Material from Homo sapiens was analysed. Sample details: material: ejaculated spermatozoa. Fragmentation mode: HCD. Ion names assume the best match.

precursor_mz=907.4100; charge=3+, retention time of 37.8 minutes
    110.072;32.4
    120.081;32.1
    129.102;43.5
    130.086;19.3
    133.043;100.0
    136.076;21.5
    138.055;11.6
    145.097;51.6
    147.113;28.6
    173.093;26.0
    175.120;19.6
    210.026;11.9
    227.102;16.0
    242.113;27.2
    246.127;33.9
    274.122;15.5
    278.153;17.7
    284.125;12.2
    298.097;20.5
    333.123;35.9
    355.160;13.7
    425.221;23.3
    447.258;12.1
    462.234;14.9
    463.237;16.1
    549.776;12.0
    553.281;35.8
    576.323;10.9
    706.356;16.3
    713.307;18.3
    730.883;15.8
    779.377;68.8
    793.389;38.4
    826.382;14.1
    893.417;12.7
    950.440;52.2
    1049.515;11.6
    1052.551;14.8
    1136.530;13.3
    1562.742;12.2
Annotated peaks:
y1 147.113
y2 278.153
y3 425.221
y5 553.281
y7 779.377
y8 893.417
y9 950.440
y10 1049.515
y11 1136.530
b2 173.093
b3 333.123
y1-H2O 129.102
y1-NH3 130.086
a2 145.097
internal PE 227.102
internal C(cam)L-CO 246.127
internal C(cam)L 274.122
internal PEG 284.125
internal HC(cam) 298.097
internal PEGA 355.160
H immonium 110.072
F immonium 120.081
C(cam) immonium 133.043
Leading candidate: TAC(cam)LTNSIHC(cam)PEEASVGNPEGAFMK - firm
Molecular formula: C113H178N32O40S3; Calculated mass: 2719.2040 Da; Error: +1.5 ppm; Protein's organism: Homo sapiens; Measured neutral mass: 2719.208 Da